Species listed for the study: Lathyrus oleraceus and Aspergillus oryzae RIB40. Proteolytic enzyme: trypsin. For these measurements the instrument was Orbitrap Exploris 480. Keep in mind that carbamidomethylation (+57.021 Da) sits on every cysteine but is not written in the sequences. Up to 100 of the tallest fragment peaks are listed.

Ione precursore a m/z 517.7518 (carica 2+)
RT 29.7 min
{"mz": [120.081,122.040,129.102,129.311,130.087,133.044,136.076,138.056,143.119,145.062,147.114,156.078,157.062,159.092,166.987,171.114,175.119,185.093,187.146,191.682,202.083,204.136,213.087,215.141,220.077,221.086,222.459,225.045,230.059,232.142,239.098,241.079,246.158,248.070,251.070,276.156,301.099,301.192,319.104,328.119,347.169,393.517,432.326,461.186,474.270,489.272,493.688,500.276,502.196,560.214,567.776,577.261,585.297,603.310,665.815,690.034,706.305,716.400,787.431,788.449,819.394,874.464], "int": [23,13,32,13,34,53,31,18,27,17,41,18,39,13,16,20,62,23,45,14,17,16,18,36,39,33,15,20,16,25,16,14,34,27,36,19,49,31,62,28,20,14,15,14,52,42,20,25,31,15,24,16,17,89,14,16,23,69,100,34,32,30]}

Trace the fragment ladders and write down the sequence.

Converting the precursor at m/z 517.7518 (2+) to neutral mass gives 1033.489 Da.

y ions in order from the C-terminus, measured from water plus a proton (19.018):
y1 175.119: +156.101 = R
y2 246.158: +71.039 = A
y4 474.270: +228.112 = tentatively D + L/I, or E + V, or M + P, order unknown
y5 603.310: +129.040 = E
y6 716.400: +113.090 = L/I
y7 787.431: +71.031 = A
y8 874.464: +87.033 = S
How far from the last y ion to MH+? 160.03 = C(+57.02)

Reading from the N-terminal end, the b series starts at a proton (1.007):
b2 248.070: +247.063 = tentatively C(+57.02) + S, order unknown
b3 319.104: +71.034 = A

Together the steps give CSALE[228.112 Da]AR, with each open stretch written as its mass. Read L as L or I.

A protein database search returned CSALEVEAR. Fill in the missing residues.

The gap of 228.112 is VE, calculated 228.111.
Its calculated mass is 1033.486 Da, and the precursor gives 1033.489.

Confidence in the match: very strong, 99%
Interpreted peaks: {"133.044": "a1", "175.119": "y1", "220.077": "a2", "230.059": "b2-H2O", "246.158": "y2", "248.070": "b2", "301.099": "b3-H2O", "319.104": "b3", "474.270": "y4", "585.297": "y5-H2O", "603.310": "y5", "716.400": "y6", "787.431": "y7", "874.464": "y8"}